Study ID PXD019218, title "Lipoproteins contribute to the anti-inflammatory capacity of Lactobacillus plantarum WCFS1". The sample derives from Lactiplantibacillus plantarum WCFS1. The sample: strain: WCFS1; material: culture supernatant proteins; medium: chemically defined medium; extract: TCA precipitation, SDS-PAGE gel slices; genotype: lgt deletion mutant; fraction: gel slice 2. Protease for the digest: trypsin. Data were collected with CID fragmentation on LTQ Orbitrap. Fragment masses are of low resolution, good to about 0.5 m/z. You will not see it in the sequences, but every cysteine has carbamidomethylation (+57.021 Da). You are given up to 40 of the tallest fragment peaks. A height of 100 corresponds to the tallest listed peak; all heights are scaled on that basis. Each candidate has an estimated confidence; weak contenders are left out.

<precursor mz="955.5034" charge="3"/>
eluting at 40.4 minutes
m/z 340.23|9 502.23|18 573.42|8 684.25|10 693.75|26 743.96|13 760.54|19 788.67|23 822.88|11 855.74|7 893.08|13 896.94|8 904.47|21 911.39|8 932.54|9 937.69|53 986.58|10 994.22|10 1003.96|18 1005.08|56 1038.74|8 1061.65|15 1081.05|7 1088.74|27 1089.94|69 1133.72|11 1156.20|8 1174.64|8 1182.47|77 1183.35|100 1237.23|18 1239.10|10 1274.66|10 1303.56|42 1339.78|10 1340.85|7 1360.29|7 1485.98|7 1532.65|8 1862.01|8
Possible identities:
1. AN(+0.98)DTVWGLAQQHGVSVQSIEKLNQIK - moderate, 80%
Neutral mass: 2863.488 Da
Identified fragments: y4 or b5 (502.23); y12^2+ (693.75); y21^3+ or b22^3+ (788.67); b17^2+ (896.94); y16^2+ (904.47); b9-18 (911.39); y18^2+ (1003.96); b20^2+ (1061.65); y21^2+ or b22^2+ (1182.47); b23^2+ (1239.10); b24^2+ (1303.56); y24^2+ (1339.78); y13 (1485.98); b18-18 (1862.01)